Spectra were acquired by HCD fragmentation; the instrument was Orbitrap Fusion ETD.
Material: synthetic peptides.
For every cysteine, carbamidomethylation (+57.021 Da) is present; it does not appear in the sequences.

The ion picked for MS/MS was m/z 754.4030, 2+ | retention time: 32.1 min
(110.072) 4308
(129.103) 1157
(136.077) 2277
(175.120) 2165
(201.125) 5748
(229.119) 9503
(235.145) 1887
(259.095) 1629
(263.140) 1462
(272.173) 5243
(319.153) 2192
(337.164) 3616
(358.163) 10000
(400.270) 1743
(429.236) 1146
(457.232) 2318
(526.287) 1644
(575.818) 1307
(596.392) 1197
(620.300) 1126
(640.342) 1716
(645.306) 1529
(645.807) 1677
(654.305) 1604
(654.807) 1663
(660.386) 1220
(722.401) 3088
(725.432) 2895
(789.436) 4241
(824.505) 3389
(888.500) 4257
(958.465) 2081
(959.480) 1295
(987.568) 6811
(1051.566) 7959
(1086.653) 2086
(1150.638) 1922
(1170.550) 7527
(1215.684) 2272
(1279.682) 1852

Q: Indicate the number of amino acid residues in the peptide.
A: Number of residues: 12.

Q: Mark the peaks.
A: 175.120 [y_1]; 272.173 [y_2]; 400.270 [y_3]; 660.386 [y_5]; 789.436 [y_6]; 888.500 [y_7]; 1051.566 [y_8]; 526.287 [y_8++]; 1150.638 [y_9]; 575.818 [y_9++]; 1279.682 [y_10]; 640.342 [y_10++]; 229.119 [b_2]; 358.163 [b_3]; 457.232 [b_4]; 620.300 [b_5]; 596.392 [y_5-CH4SO]; 725.432 [y_6-CH4SO]; 824.505 [y_7-CH4SO]; 987.568 [y_8-CH4SO]; 1215.684 [y_10-CH4SO]; 201.125 [a_2]; 429.236 [a_4]; 722.401 [precursor-CH4SO++]; 235.145 [VY-CO internal]; 259.095 [EE internal]; 263.140 [VY internal]; 136.077 [immonium Y]

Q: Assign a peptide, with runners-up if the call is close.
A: VEEVYVEM(+15.99)LKPR
Reliability: 99%
Close rivals: none close

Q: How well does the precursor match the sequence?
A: Taking 754.3949 as the calculated m/z, the error equals +10.8 ppm.

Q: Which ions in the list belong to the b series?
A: b2, b3, b4 and b5.

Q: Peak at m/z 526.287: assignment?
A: The peak at m/z 526.287 is y_8++: the last 8 residues (YVEMLKPR), charge 2+.